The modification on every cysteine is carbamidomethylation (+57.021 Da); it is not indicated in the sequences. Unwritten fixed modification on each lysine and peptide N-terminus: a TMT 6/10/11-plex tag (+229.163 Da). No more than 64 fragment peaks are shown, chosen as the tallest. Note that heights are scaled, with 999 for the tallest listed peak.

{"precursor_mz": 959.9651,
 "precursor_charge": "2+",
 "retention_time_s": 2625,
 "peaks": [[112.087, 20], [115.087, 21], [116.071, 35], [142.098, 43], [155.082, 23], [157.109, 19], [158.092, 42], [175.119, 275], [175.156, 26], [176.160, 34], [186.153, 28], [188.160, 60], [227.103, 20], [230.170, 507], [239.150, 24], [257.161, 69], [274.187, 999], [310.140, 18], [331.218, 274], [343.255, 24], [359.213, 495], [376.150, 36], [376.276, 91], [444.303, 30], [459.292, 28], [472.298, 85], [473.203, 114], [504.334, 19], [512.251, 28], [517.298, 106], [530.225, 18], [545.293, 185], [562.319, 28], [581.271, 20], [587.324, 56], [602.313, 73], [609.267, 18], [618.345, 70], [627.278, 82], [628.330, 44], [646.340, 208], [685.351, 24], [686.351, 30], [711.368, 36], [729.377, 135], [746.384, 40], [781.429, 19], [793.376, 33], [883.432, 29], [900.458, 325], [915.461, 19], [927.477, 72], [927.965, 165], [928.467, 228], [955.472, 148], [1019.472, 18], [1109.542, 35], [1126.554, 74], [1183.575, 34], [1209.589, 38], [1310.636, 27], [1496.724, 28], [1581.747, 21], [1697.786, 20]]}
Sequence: EWTM(ox)PEPGPPYDVR
Assignment confidence: very high, 99%
Formula: C84[13C]4H128N19[15N]O26S
Calculated monoisotopic mass: 1917.9134 Da
Cleavages seen: 8 of 13
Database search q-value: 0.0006
From protein: Myomesin-3 (Myom3, A2ABU4)
Protein positions: 798-811
Measured neutral mass: 1917.916 Da
Residues whose order the peaks leave open: P5-E6, P7-G8, P9-D12
Fragment assignments:
Imm-R-NH3 112.09
internal PG 155.08
y1-H2O 157.11
y1-NH3 158.09
y1 175.12
internal PE 227.10
cleaved tag 230.17
y2-NH3 257.16
y2 274.19
a1 331.22
b1 359.21
internal PYD 376.15
internal PPYD 473.20
internal PGPPY 512.25
a2 517.30
b2 545.29
a3 618.35
internal PGPPYD 627.28
b3-H2O 628.33
b3 646.34
b4-CH4SO 729.38
y6 746.38
b4 793.38
y8-NH3 883.43
y8 900.46
parent-CH4SO++ 927.97
parent-CH4SO++ isotope 928.47
b6-CH4SO 955.47
b6 1019.47
b8-CH4SO 1109.54
y10 1126.55
y11-CH4SO 1209.59
y12-CH4SO 1310.64
y13-CH4SO 1496.72
b12-CH4SO 1581.75

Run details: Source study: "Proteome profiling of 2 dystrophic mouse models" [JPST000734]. Material from Mus musculus was analysed. Recorded for this sample: strain: C57BL/6 background; material: tibialis anterior muscle; health: mixed: healthy and Duchenne muscular dystrophy models; multiplexed genotypes: wild type, mdx, mdx52 (3 mice each); fraction: IEF fraction 23. Peptides were generated by digestion with trypsin. Acquisition: HCD on Q Exactive.